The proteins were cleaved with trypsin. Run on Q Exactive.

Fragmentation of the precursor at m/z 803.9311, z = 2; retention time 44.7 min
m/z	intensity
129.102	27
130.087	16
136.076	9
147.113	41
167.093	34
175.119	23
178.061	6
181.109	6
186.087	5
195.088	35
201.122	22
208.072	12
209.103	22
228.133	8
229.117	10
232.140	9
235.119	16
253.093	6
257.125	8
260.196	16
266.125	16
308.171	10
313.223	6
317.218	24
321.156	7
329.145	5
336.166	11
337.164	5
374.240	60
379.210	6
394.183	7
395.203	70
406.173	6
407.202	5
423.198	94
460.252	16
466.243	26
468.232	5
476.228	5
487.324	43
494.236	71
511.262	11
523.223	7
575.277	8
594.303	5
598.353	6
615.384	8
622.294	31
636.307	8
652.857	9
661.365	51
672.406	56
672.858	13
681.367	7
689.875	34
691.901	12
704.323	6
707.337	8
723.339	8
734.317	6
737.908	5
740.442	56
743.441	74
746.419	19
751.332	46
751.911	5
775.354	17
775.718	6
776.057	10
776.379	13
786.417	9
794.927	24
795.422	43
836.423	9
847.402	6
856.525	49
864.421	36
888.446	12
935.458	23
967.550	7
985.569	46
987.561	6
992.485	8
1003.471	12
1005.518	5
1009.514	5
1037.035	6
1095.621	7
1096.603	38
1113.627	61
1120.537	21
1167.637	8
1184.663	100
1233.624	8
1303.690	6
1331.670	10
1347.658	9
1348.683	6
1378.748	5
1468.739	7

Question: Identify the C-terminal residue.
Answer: Residue: lysine (K).

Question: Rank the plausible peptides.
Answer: {"DLGHAQEIAGQLGGLK": "99%"}

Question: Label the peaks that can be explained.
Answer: 129.102 y1-H2O, 130.087 y1-NH3, 147.113 y1, 167.093 internal GH-CO, 181.109 internal HA-CO, 186.087 internal GQ, 195.088 internal GH, 201.122 a2, 209.103 internal HA, 228.133 internal LGG, 229.117 b2, 257.125 internal AGQ, 260.196 y2, 266.125 internal GHA, 308.171 internal LGH, 317.218 y3, 329.145 internal AQE, 337.164 internal HAQ, 374.240 y4, 379.210 internal LGHA, 394.183 internal GHAQ, 395.203 a4, 423.198 b4, 466.243 a5, 468.232 b9^2+, 476.228 b5-H2O, 487.324 y5, 494.236 b5, 594.303 a6, 598.353 y6-NH3, 615.384 y6, 622.294 b6, 652.857 y13-NH3^2+, 661.365 y13^2+, 672.406 y7, 681.367 y14-NH3^2+, 689.875 y14^2+, 723.339 a7, 734.317 b7-NH3, 737.908 y15-NH3^2+, 743.441 y8, 746.419 y15^2+, 751.332 b7, 794.927 parent-H2O^2+, 795.422 parent-NH3^2+, 836.423 a8, 847.402 b8-NH3, 856.525 y9, 864.421 b8, 935.458 b9, 967.550 y10-H2O, 985.569 y10, 992.485 b10, 1095.621 y11-H2O, 1096.603 y11-NH3, 1113.627 y11, 1120.537 b11, 1167.637 y12-NH3, 1184.663 y12, 1233.624 b12, 1347.658 b14, 1378.748 y14

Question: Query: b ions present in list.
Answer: b2, b4, b5, b6, b7, b8, b9, b10, b11, b12 and b14.

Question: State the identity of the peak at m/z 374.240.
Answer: The identity of the m/z 374.240 peak is y4: the last 4 residues (GGLK), charge 1+.

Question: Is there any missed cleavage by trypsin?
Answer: None were missed.